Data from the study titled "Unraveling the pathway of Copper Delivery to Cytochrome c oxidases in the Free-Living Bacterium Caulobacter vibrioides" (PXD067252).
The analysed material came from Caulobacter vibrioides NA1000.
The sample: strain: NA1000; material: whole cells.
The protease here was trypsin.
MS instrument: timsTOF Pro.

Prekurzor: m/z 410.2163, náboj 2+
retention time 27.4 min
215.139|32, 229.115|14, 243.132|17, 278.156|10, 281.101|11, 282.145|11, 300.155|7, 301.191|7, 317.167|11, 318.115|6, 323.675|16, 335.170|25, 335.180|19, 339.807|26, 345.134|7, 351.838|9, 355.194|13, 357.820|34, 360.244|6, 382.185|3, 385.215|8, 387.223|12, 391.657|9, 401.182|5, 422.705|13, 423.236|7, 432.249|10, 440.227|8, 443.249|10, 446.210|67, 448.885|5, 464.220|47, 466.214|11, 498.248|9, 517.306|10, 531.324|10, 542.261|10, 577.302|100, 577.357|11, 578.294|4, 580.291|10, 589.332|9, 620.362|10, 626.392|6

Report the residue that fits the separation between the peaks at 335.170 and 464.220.
Peak-to-peak difference 129.050; matches glutamate (E), residue mass 129.043.

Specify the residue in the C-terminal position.
K, lysine.

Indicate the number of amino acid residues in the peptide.
Length: 7 residues.

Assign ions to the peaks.
* 215.139 = a2
* 243.132 = b2
* 278.156 = y2
* 282.145 = int(LEG-H2O)
* 300.155 = int(LEG)
* 317.167 = y3-H2O
* 318.115 = int(EGM)
* 335.170 = y3
* 446.210 = y4-H2O
* 464.220 = y4
* 577.302 = y5

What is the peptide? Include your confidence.
  ELLEGMK | 99%

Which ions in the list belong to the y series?
y2, y3, y4 and y5.

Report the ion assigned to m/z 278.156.
mz=278.156; ion=y2; description=the last 2 residues (MK), charge 1+

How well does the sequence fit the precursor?
theoretical_mz=410.2177; error=-3.3 ppm.